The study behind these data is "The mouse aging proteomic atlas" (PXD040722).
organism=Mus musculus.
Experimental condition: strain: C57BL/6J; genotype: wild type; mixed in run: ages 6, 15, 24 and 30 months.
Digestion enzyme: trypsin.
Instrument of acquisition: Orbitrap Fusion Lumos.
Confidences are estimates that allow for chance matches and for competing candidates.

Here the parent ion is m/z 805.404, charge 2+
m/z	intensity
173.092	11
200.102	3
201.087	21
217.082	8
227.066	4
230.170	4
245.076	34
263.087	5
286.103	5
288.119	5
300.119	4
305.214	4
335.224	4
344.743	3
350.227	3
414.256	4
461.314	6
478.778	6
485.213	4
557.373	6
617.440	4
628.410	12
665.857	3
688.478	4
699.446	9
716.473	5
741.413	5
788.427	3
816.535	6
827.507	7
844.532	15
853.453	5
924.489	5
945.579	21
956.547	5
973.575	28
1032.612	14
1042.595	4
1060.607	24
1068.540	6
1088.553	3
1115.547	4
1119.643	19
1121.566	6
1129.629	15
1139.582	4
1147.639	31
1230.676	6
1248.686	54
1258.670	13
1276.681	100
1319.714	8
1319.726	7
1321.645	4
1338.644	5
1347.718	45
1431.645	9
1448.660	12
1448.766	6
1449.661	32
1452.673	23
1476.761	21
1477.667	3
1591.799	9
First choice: [TMTpro]-RLAAQESSEAED (99%)
Theoretical neutral mass: 1608.7916 Da
Explained intensity: 75%
Bonds covered: 9 of 11
Organism: Mus musculus
Stretches of unproven order: L2-A4
Assigned peaks:
  263.09 y2
  461.31 b1
  716.47 b4
  844.53 b5
  973.58 b6
  1060.61 b7
  1147.64 b8
  1276.68 b9
  1347.72 b10
  1476.76 b11
  245.08 y2-18
  557.37 b2-17
  628.41 b3-17
  699.45 b4-17
  827.51 b5-17
  956.55 b6-17
  478.78 b6-17(2+)
  1042.60 b7-18
  1129.63 b8-18
  1258.67 b9-18
  617.44 a3
  688.48 a4
  816.54 a5
  945.58 a6
  1032.61 a7
  1119.64 a8
  1248.69 a9
  1319.73 a10
  1448.77 a11
  173.09 int(EA-28)
  200.10 int(AQ)
  201.09 int(EA)
  217.08 int(ES)
  288.12 int(SEA)
  305.21 cleaved tag